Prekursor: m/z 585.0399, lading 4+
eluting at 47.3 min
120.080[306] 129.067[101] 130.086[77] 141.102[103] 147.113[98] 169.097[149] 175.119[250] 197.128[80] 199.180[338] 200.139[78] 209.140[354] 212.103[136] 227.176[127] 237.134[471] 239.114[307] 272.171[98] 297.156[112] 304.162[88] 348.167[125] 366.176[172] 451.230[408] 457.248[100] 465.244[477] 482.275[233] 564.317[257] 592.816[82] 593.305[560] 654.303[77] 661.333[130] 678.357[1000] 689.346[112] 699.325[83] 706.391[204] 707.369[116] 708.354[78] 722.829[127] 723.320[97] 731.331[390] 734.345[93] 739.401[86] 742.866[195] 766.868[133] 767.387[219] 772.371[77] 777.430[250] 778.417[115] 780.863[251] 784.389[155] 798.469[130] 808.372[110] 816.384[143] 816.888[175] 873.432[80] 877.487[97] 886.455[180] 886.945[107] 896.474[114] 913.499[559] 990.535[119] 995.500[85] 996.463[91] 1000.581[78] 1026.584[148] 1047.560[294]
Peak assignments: 175.119 y1 +R, 304.162 y2 +E, 451.230 y3 +F, 564.317 y4 +L, 678.357 y5 +N, 777.430 y6 +V, 990.535 y8 +NV, 1047.560 y9 +G, 592.816 y10(2+) +H, 742.866 y13(2+) +ADN, 816.384 y14(2+) +M[Oxidation], 237.134 b2 +HV, 366.176 b3 +E, 465.244 b4 +V, 593.305 b5 +Q, 297.156 b5(2+), 706.391 b6 +I, 731.331 b13(2+), 780.863 b14(2+) +V, 661.333 y5-NH3, 734.345 y13-NH3(2+), 784.389 y14-CH4SO(2+), 348.167 b3-H2O, 209.140 a2, 120.080 immonium F, 816.888 y14(2+) M+1
Top candidate: HVEVQIM[Oxidation]ADNHGNVVNLFER
Estimated confidence: confident, 99%
Runners-up: none found
Modifications: oxidation on M7 | Elemental formula: C100H157N31O32S | Monoisotopic mass: 2336.1332 Da | Precursor mass error: -1.1 ppm | Share of listed intensity explained: 58% | Cleavages seen: 16 of 19 | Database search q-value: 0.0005 | Protein: Biotin carboxylase (lpg1829, Q5ZUG9) | Organism: Legionella pneumophila | Precursor neutral mass: 2336.130 Da | Stretches of unproven order: H1-V2, A8-N10

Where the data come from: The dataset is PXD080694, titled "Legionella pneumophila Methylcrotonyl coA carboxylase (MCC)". The study's record names Legionella pneumophila subsp. pneumophila and Legionella pneumophila subsp. pneumophila str. Philadelphia 1. The sample: strain: Philadelphia 1 (ATCC 33152); extract: StrepXT affinity purification, SDS-PAGE gel band. The proteins were cleaved with trypsin. The experiment used Orbitrap Exploris 240 as its mass spectrometer.